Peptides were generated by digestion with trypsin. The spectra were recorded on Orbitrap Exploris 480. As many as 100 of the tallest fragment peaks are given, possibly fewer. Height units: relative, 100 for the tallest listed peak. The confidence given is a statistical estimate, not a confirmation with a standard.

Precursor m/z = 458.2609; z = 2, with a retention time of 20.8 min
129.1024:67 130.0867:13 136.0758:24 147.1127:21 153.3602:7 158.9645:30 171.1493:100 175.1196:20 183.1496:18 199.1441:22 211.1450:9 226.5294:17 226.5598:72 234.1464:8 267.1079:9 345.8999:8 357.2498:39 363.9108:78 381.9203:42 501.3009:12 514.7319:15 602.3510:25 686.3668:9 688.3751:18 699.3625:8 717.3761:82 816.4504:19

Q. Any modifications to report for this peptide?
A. No reportable modification.

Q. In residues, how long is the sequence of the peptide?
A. It contains 9 residues.

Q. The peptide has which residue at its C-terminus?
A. K (lysine).

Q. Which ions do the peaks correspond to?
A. a2 171.1493 | y7 717.3761 | y1-H2O 129.1024 | y3 357.2498 | y6 602.3510 | b2 199.1441 | y1 147.1127 | y8 816.4504 | int(PI-CO) 183.1496 | y1-NH3 130.0867 | y5 501.3009 | int(PI) 211.1450 | y7-H2O 699.3625

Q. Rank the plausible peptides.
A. VVDTGSPIK
Certainty: 99%

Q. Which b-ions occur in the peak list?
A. b2.

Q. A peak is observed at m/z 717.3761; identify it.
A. The ion y7 accounts for m/z 717.3761: the last 7 residues (DTGSPIK), charge 1+.

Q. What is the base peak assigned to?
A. The signal at m/z 171.1493 corresponds to a2, namely the first 2 residues (VV), charge 1+, minus CO.